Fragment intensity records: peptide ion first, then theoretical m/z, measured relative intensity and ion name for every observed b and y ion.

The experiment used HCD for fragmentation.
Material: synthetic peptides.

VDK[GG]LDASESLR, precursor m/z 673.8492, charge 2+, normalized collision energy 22
175.119 11 [y(1)+]; 375.235 14 [y(3)+]; 457.241 40 [b(3)+]; 504.278 8 [y(4)+]; 566.801 100 [y(9)++]; 570.325 39 [b(4)+]; 591.310 26 [y(5)+]; 624.315 53 [y(10)++]
662.347 38 [y(6)+]; 685.352 22 [b(5)+]; 756.389 14 [b(6)+]; 777.374 100 [y(7)+]; 843.421 8 [b(7)+]; 890.458 83 [y(8)+]; 972.463 6 [b(8)+]; 1132.596 7 [y(9)+]
1172.579 8 [b(10)+]

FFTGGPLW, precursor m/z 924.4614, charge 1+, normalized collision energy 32
205.097 23 [y(1)+]; 295.144 23 [b(2)+]; 318.181 37 [y(2)+]; 396.192 9 [b(3)+]; 415.234 100 [y(3)+]; 472.255 38 [y(4)+]; 529.277 9 [y(5)+]; 607.287 13 [b(6)+]
630.325 12 [y(6)+]; 720.372 19 [b(7)+]

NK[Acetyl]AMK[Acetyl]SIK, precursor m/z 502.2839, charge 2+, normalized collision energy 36
147.113 30 [y(1)+]; 260.197 15 [y(2)+]; 285.156 56 [b(2)+]; 347.229 38 [y(3)+]; 356.193 16 [b(3)+]; 445.262 4 [y(7)++]; 517.334 33 [y(4)+]; 648.375 53 [y(5)+]
719.412 100 [y(6)+]; 889.518 9 [y(7)+]

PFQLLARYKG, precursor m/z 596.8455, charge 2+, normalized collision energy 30
204.134 10 [y(2)+]; 245.128 66 [b(2)+]; 367.198 7 [y(3)+]; 373.187 93 [b(3)+]; 474.785 22 [y(8)++]; 486.271 36 [b(4)+]; 495.282 5 [b(8)++]; 523.299 9 [y(4)+]
548.319 38 [y(9)++]; 559.329 32 [b(9)++]; 594.336 63 [y(5)+]; 599.355 13 [b(5)+]; 707.420 73 [y(6)+]; 820.504 98 [y(7)+]; 826.493 11 [b(7)+]; 948.562 100 [y(8)+]
989.557 7 [b(8)+]; 1095.631 38 [y(9)+]

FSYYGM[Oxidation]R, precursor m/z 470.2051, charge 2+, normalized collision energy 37
175.119 59 [y(1)+]; 235.108 56 [b(2)+]; 322.154 6 [y(2)+]; 353.155 3 [y(5)++]; 379.176 88 [y(3)+]; 542.239 100 [y(4)+]; 705.302 38 [y(5)+]; 792.334 35 [y(6)+]

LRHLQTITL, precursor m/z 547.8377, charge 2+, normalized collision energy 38
132.102 27 [y(1)+]; 233.150 81 [y(2)+]; 260.671 5 [b(4)++]; 270.192 21 [b(2)+]; 324.701 100 [b(5)++]; 375.224 52 [b(6)++]; 407.251 42 [b(3)+]; 431.767 4 [b(7)++]
520.335 67 [b(4)+]; 648.394 64 [b(5)+]; 749.442 79 [b(6)+]; 862.526 21 [b(7)+]; 963.573 3 [b(8)+]; 981.584 3 [y(8)+]

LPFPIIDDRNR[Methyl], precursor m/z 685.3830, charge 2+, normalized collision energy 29
189.135 22 [y(1)+]; 211.144 32 [b(2)+]; 358.213 16 [b(3)+]; 459.279 27 [y(3)+]; 506.780 100 [y(8)++]; 574.306 28 [y(4)+]; 580.315 55 [y(9)++]; 628.841 64 [y(10)++]
796.460 26 [b(7)+]; 911.487 22 [b(8)+]; 1012.553 23 [y(8)+]; 1159.622 7 [y(9)+]; 1181.631 9 [b(10)+]

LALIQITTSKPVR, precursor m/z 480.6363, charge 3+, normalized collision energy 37
175.119 16 [y(1)+]; 185.128 72 [b(2)+]; 274.187 2 [y(2)+]; 293.687 2 [y(5)++]; 298.213 19 [b(3)+]; 344.211 7 [y(6)++]; 371.240 43 [y(3)+]; 394.735 17 [y(7)++]
451.277 11 [y(8)++]; 499.335 15 [y(4)+]; 515.306 11 [y(9)++]; 539.355 1 [b(5)+]; 571.848 8 [y(10)++]; 586.367 27 [y(5)+]; 628.390 2 [y(11)++]; 663.909 1 [y(12)++]
687.415 38 [y(6)+]; 788.462 100 [y(7)+]; 901.547 58 [y(8)+]; 1029.605 30 [y(9)+]; 1142.689 4 [y(10)+]

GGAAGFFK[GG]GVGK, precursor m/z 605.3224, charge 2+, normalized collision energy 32
115.050 6 [b(2)+]; 147.113 9 [y(1)+]; 186.087 100 [b(3)+]; 204.134 52 [y(2)+]; 257.124 20 [b(4)+]; 303.203 9 [y(3)+]; 314.146 14 [b(5)+]; 360.224 64 [y(4)+]
375.219 6 [y(6)++]; 448.753 16 [y(7)++]; 461.214 9 [b(6)+]; 477.264 14 [y(8)++]; 512.782 23 [y(9)++]; 548.301 13 [y(10)++]; 576.812 5 [y(11)++]; 602.362 43 [y(5)+]
608.283 3 [b(7)+]; 749.430 69 [y(6)+]; 850.421 6 [b(8)+]; 896.499 33 [y(7)+]; 907.442 2 [b(9)+]; 953.520 100 [y(8)+]; 1006.510 6 [b(10)+]; 1024.557 24 [y(9)+]
1063.532 1 [b(11)+]; 1095.595 3 [y(10)+]

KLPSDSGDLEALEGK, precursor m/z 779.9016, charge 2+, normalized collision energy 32
147.113 5 [y(1)+]; 204.134 24 [y(2)+]; 242.186 15 [b(2)+]; 333.177 12 [y(3)+]; 446.261 8 [y(4)+]; 517.298 13 [y(5)+]; 521.756 1 [b(10)++]; 541.298 3 [b(5)+]
557.275 1 [b(11)++]; 628.330 2 [b(6)+]; 646.341 7 [y(6)+]; 659.312 100 [y(13)++]; 715.854 9 [y(14)++]; 759.425 10 [y(7)+]; 800.378 2 [b(8)+]; 874.452 3 [y(8)+]
913.463 1 [b(9)+]; 931.473 7 [y(9)+]; 1018.505 11 [y(10)+]; 1042.505 2 [b(10)+]; 1113.542 4 [b(11)+]; 1133.532 11 [y(11)+]; 1220.564 18 [y(12)+]; 1226.626 2 [b(12)+]
1317.617 46 [y(13)+]; 1355.669 2 [b(13)+]; 1430.701 3 [y(14)+]

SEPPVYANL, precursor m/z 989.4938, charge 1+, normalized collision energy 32
217.082 3 [b(2)+]; 246.145 3 [y(2)+]; 314.135 4 [b(3)+]; 411.187 3 [b(4)+]; 480.245 2 [y(4)+]; 510.256 4 [b(5)+]; 673.319 7 [b(6)+]; 676.366 6 [y(6)+]
744.356 7 [b(7)+]; 773.419 100 [y(7)+]; 858.399 2 [b(8)+]

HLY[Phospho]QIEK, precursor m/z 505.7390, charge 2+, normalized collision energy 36
147.113 71 [y(1)+]; 251.150 100 [b(2)+]; 276.155 23 [y(2)+]; 389.239 8 [y(3)+]; 494.180 34 [b(3)+]; 622.238 84 [b(4)+]; 735.323 25 [b(5)+]; 760.328 16 [y(5)+]
864.365 8 [b(6)+]; 873.412 14 [y(6)+]

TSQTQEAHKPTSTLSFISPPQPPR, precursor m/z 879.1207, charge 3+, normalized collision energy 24
346.198 23 [y(6)++]; 369.224 15 [y(3)+]; 594.336 8 [y(5)+]; 691.389 85 [y(6)+]; 755.878 23 [b(14)++]; 778.421 100 [y(7)+]; 799.394 23 [b(15)++]; 872.929 31 [b(16)++]
891.505 38 [y(8)+]; 929.471 46 [b(17)++]; 972.987 38 [b(18)++]; 1038.573 15 [y(9)+]; 1125.605 31 [y(10)+]